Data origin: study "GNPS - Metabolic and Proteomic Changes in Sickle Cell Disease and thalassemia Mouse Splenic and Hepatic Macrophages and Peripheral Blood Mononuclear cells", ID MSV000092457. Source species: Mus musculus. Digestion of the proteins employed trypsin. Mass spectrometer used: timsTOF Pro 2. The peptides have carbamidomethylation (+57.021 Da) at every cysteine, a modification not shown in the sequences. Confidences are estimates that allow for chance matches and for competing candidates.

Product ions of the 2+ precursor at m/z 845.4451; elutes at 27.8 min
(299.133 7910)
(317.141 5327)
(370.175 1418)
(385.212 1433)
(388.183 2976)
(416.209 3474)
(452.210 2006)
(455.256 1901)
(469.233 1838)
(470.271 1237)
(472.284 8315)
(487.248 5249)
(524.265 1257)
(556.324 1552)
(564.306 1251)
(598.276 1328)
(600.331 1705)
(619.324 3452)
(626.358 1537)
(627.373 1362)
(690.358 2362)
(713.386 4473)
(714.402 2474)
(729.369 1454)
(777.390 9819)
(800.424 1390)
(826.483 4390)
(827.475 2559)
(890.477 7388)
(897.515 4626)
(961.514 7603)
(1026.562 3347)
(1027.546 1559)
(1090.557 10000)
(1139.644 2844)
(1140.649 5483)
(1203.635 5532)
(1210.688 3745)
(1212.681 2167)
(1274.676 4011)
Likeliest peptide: STQVALEALSAM(+15.99)PTVR (confident, 99%)
PTMs: oxidation on M12
Elemental formula: C71H124N20O25S
Calculated mass: 1688.8767 Da
Matched intensity: 70%
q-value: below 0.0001
Protein's organism: Mus musculus
Observed mass: 1688.876 Da
Order taken from the database: S1-Q3, P13-R16
Annotation:
(299.133 7910) b(3)-H2O
(317.141 5327) b(3)
(370.175 1418) unassigned
(385.212 1433) unassigned
(388.183 2976) unassigned
(416.209 3474) b(4)
(452.210 2006) unassigned
(455.256 1901) y(4)-NH3
(469.233 1838) b(5)-H2O
(470.271 1237) unassigned
(472.284 8315) y(4)
(487.248 5249) b(5)
(524.265 1257) unassigned
(556.324 1552) unassigned
(564.306 1251) unassigned
(598.276 1328) unassigned
(600.331 1705) b(6)
(619.324 3452) y(5)
(626.358 1537) y(6)-CH4SO
(627.373 1362) unassigned
(690.358 2362) y(6)
(713.386 4473) unassigned
(714.402 2474) unassigned
(729.369 1454) b(7)
(777.390 9819) y(7)
(800.424 1390) b(8)
(826.483 4390) unassigned
(827.475 2559) unassigned
(890.477 7388) y(8)
(897.515 4626) y(9)-CH4SO
(961.514 7603) y(9)
(1026.562 3347) y(10)-CH4SO
(1027.546 1559) unassigned
(1090.557 10000) y(10)
(1139.644 2844) y(11)-CH4SO
(1140.649 5483) unassigned
(1203.635 5532) y(11)
(1210.688 3745) unassigned
(1212.681 2167) unassigned
(1274.676 4011) y(12)